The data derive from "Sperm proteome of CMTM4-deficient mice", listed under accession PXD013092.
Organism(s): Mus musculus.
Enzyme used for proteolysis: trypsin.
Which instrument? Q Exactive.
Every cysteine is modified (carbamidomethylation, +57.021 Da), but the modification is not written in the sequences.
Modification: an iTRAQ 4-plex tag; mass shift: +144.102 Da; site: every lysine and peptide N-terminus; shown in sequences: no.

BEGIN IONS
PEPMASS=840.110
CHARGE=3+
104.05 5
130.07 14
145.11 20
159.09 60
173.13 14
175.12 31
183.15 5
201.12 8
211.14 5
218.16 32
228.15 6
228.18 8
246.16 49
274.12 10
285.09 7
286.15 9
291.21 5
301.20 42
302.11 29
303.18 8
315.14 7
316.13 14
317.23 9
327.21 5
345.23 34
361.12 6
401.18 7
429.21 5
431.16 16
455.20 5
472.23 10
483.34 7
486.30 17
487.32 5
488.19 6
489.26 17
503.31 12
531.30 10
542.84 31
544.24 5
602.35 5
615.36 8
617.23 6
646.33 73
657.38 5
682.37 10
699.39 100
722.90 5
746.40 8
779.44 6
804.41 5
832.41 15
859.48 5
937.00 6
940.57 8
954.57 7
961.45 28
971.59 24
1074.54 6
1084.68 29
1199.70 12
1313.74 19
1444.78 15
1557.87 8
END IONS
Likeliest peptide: TVWDWELMNDIKPIWQR, 99%
Mods: only the fixed ones
Protein match: Endoplasmin (Hsp90b1, P08113)
Protein positions: 329-345
Stretches of unproven order: none
Ions assigned: immonium M (104.05), tag ion (145.11), immonium W (159.09), y1 (175.12), int. PI-CO (183.15), int. PI (211.14), a1 (218.16), b1 (246.16), int. WD-CO (274.12), y2-NH3 (286.15), int. WD (302.11), y2 (303.18), int. WQ (315.14), int. WE (316.13), a2 (317.23), b2-H2O (327.21), b2 (345.23), int. MND (361.12), int. VWD (401.18), int. WEL (429.21), int. DWE (431.16), y3-NH3 (472.23), int. IKP (483.34), y6^2 (486.30), int. WDW (488.19), y3 (489.26), a3 (503.31), b3 (531.30), y7^2 (542.84), int. DWEL (544.24), y4 (602.35), int. NDIK (615.36), int. WDWE (617.23), b4 (646.33), y9^2 (657.38), y5-NH3 (682.37), y5 (699.39), y10^2 (722.90), y11^2 (779.44), a5 (804.41), b5 (832.41), y13^2 (937.00), y6-NH3 (954.57), b6 (961.45), y6 (971.59), b7 (1074.54), y7 (1084.68), y8 (1199.70), y9 (1313.74), y10 (1444.78), y11 (1557.87)